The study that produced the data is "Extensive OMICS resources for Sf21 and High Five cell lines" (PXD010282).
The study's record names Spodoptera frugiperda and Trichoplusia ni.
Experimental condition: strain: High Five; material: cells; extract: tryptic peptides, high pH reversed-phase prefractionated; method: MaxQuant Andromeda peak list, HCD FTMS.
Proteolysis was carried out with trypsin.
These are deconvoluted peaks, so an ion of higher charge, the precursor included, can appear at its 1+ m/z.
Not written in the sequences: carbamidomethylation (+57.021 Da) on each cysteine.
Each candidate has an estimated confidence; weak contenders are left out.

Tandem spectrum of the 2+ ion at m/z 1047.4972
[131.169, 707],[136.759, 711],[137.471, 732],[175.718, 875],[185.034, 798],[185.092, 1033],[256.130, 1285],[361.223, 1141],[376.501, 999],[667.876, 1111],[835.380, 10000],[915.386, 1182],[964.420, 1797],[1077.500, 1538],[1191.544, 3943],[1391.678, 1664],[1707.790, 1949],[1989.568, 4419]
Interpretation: TTAINSDTVNLEPMMDVSR
Confidence in the match: strong
Next best: -
Mods: none
Chemical formula: C85H144N24O33S2
Theoretical neutral mass: 2092.9769 Da
Error: +1.4 ppm
Bond coverage: 7 of 18
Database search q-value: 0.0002
Residues the ladder does not order: T1-I4, N5-D7, T8-V9, P13-D16, V17-R19
Assignments:
185.092: b2-H2O
256.130: b3-H2O
361.223: y3
835.380: y7
964.420: y8
1077.500: y9
1191.544: y10
1391.678: y12
1707.790: y15